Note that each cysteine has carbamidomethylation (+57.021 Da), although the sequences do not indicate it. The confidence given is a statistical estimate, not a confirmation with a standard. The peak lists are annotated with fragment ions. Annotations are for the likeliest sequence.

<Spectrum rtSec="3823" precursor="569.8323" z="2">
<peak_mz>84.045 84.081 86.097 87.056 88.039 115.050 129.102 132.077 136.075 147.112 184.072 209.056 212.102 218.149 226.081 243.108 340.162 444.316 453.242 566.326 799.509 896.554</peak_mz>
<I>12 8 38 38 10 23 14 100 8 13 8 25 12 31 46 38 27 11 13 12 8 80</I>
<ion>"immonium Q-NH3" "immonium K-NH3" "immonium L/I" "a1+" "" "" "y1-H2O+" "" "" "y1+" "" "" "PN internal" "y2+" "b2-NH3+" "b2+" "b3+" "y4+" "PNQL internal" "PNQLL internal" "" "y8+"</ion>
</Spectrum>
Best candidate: NQPNQLLLAK, 0.99
Modified residues: none | Calculated mass: 1137.6506 Da | Precursor mass error: -0.5 ppm | Share of listed intensity explained: 68% | Protein's organism: Chlamydomonas reinhardtii

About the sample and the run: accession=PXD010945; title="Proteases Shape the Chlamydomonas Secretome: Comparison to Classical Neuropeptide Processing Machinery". The sample was prepared from Chlamydomonas reinhardtii. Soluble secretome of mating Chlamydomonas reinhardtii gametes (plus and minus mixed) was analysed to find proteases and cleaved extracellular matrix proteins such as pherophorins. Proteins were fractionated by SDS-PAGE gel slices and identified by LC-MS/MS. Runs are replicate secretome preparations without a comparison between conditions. Experimental condition: material: soluble secretome of mating gametes; extract: SDS-PAGE gel slice, tryptic digest. The protease used was trypsin. Measured on Orbitrap Fusion.